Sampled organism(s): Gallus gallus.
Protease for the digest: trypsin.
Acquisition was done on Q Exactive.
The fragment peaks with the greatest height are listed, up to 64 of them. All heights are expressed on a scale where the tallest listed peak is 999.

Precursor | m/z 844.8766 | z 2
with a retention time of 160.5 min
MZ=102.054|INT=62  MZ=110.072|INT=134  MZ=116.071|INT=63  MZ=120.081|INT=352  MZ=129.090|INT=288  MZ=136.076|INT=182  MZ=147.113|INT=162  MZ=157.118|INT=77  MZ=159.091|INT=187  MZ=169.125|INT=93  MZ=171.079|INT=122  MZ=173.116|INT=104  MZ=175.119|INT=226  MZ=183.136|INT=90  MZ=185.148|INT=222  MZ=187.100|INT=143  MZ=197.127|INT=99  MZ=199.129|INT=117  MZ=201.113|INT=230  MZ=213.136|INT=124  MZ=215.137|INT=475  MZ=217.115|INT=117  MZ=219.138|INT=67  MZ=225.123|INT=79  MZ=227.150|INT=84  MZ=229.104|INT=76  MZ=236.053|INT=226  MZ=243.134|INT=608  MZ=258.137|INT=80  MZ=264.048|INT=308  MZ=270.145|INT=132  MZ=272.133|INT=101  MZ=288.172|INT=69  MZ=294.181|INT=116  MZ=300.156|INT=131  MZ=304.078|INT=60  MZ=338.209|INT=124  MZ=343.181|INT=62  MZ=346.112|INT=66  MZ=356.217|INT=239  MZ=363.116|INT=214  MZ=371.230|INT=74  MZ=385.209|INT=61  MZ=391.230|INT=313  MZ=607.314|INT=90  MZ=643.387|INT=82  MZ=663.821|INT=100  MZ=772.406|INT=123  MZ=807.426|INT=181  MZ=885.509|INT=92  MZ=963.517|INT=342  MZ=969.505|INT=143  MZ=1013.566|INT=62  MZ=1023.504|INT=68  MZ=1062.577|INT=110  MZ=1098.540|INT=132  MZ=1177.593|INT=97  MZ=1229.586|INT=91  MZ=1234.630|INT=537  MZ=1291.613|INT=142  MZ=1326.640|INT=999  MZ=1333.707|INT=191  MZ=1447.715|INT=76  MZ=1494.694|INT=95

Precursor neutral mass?
Subtract 1.00728 from the m/z and multiply the result by 2: 1687.739 Da.

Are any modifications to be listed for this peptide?
Yes, specifically methylthio (MMTS) blocking on C2.

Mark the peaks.
- immonium E, 102.054
- immonium F, 120.081
- immonium Y, 136.076
- y1, 175.119
- a2, 236.053
- b2, 264.048
- b3, 363.116
- y10^2, 663.821
- y7, 969.505
- y8, 1098.540
- y9, 1229.586
- y10, 1326.640

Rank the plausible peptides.
NC[Methylthio]VPMEFEEYLLR [0.99]
Another precursor seems to contribute: EILVGDVGVTVTDPFK, charge 2, m/z 844.96; its peaks: y1 147.113, b2 243.134, y2 294.181, b3 356.217, y7 807.426, y9 963.517, y10 1062.577, y12 1234.630, y13 1333.707